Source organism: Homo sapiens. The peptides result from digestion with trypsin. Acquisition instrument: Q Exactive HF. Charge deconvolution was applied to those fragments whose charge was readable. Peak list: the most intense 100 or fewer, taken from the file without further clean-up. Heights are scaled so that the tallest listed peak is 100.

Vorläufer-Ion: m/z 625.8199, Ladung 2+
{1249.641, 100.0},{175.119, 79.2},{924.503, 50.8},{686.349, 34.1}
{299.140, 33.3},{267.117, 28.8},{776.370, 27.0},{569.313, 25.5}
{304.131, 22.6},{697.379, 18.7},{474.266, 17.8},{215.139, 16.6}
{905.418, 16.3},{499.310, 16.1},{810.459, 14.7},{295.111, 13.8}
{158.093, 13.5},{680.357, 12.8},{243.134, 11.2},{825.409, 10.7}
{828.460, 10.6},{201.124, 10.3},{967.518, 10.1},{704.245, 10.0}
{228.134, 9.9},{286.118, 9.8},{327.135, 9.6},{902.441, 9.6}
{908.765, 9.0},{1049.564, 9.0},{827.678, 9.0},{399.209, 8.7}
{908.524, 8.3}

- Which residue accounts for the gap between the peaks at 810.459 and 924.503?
  With a residue mass of 114.043, asparagine (N) matches the gap of 114.044.

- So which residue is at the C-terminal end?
  Residue: arginine (R).

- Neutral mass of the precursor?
  1249.625 Da; that is (m/z − 1.00728) times 2.

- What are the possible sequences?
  {"YYNLQGISHR": 0.99}

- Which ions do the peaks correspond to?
  m/z 158.093: y1-NH3
m/z 175.119: y1
m/z 299.140: a2
m/z 327.135: b2
m/z 399.209: y3
m/z 569.313: y5
m/z 697.379: y6
m/z 810.459: y7
m/z 924.503: y8

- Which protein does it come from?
  U5 small nuclear ribonucleoprotein 200 kDa helicase (SNRNP200, O75643), residues 1770 to 1779.

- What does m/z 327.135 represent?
  Ion: b2. m/z: 327.135. Corresponds to the first 2 residues (YY), charge 1+.

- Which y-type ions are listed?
  y1, y3, y5, y6, y7 and y8.